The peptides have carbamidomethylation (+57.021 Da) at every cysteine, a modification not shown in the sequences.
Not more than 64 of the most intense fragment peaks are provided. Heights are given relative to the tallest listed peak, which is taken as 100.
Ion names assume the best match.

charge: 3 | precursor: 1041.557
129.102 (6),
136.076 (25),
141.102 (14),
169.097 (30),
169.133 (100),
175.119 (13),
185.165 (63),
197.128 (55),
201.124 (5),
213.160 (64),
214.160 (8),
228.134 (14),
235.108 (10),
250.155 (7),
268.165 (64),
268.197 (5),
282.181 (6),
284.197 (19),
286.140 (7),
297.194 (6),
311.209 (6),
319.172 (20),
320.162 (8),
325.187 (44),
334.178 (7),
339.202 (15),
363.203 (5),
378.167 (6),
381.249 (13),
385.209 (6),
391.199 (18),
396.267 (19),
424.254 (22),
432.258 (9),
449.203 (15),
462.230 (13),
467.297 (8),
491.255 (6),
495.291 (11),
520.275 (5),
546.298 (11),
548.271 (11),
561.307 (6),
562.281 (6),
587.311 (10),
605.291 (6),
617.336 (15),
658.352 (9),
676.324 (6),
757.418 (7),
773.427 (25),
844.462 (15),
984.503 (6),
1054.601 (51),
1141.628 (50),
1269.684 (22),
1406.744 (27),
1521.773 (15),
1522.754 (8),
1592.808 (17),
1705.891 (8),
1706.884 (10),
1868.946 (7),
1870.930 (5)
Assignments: y1 = 175.119, y3 = 319.172, y4 = 432.258, y5 = 546.298, y6 = 617.336, y8 = 773.427, y9 = 844.462, y11 = 1054.601, y12 = 1141.628, y13 = 1269.684, y14 = 1406.744, y15 = 1521.773, y16 = 1592.808, y17 = 1705.891, y18 = 1868.946, b2 = 213.160, b3 = 284.197, b4 = 381.249, a2 = 185.165, AP-CO internal = 141.102, AP internal = 169.097, PV-CO internal = 169.133, PV internal = 197.128, NI internal = 228.134, YA internal = 235.108, VAP internal = 268.165, PLA internal = 282.181, AVD internal = 286.140, GVY internal = 320.162, PVAG internal = 325.187, VYA internal = 334.178, APVA internal = 339.202, DVY internal = 378.167, AVDV internal = 385.209, AGVY internal = 391.199, PVAGV internal = 424.254, YAVD internal = 449.203, imm(Y) = 136.076, y17 iso1 = 1706.884
Possible peptides:
* LVAPVAGVYAVDVYLADHQSPLAGVANIGSR (near certain)
Modified residues: none | Share of listed intensity explained: 83% | Bonds covered: 18 of 30 | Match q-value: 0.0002 | Protein match: Riboflavin biosynthesis protein (ribF, B4F2T4) | Residues: 216-246 | Precursor neutral mass: 3121.649 Da

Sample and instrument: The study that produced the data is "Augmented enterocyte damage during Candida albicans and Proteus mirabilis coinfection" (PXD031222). The study's record names Candida albicans and Proteus mirabilis HI4320. Sample conditions: strain: HI4320; medium: KBM cell culture medium; treatment: none (unconditioned medium); time: 5 h. Digestion protease: trypsin. Instrument | Q Exactive HF.